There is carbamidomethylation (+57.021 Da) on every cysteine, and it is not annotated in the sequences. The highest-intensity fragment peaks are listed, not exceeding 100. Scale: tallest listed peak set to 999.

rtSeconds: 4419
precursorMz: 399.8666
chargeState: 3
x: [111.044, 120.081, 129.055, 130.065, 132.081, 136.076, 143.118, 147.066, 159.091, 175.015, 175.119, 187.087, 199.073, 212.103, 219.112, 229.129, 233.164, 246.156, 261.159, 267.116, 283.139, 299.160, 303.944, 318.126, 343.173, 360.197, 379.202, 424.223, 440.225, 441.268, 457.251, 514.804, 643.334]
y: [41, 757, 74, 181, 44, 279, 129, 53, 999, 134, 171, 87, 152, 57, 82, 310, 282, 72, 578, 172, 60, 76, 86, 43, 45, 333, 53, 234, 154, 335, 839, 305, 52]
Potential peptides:
1. FLYMWPNAR (confidence 99%)
PTMs: none | Formula: C58H80N14O12S | Calculated mass: 1196.5801 Da | Precursor error: -1.8 ppm | Intensity explained: 72% | Cleavages seen: 7 of 8 | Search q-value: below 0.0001 | Taxon: Mus musculus
Ion assignments:
- 159.091: immonium W
- 457.251: y4
- 120.081: immonium F
- 261.159: b2
- 360.197: y3
- 229.129: y4^2+
- 233.164: a2
- 136.076: immonium Y
- 424.223: b3
- 175.119: y1
- 440.225: y4-NH3
- 246.156: y2
- 283.139: int. PNA
- 212.103: int. PN
- 643.334: y5
- 343.173: y3-NH3
- 318.126: int. MW

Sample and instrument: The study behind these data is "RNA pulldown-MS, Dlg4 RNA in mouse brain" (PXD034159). Organism of origin: Mus musculus. Conditions of this sample: material: brain lysate; extract: RNA pulldown eluate (biotin elution). The enzyme used for digestion was trypsin. Data were collected on Q Exactive HF.